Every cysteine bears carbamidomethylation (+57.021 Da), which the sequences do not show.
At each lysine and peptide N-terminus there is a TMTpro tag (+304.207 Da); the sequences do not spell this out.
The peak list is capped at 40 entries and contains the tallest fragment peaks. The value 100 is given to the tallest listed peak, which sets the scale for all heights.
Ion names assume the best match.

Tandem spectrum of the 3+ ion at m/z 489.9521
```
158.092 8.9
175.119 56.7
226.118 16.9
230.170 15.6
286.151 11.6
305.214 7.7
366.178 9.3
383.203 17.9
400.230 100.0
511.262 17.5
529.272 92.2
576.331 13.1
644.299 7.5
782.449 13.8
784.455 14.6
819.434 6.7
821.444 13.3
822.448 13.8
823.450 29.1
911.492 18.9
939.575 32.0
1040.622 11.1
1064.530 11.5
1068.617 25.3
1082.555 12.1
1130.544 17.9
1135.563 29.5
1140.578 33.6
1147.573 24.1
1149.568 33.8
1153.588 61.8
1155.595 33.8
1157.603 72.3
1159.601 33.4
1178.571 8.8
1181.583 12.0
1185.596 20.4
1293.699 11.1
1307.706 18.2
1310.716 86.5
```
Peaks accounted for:
* 175.12 = y1
* 400.23 = y3
* 529.27 = y4
* 644.30 = y5
* 939.58 = b3
* 1068.62 = b4
* 158.09 = y1-NH3
* 286.15 = y2-NH3
* 383.20 = y3-NH3
* 511.26 = y4-H2O
* 1040.62 = a4
* 305.21 = cleaved tag
Peptide call: SKDEPQR (prob. 0.99)
Precursor mass error: +0.4 ppm

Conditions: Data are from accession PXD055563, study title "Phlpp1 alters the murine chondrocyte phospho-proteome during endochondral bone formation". This one is from Mus musculus. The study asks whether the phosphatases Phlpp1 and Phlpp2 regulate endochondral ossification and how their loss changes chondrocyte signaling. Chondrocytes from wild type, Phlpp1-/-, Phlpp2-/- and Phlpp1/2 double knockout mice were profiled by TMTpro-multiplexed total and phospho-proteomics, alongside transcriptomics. Sample conditions: material: chondrocytes; extract: total protein (unenriched); fraction: 02. Proteins were subjected to digestion with trypsin. Note that the instrument was Orbitrap Fusion Lumos.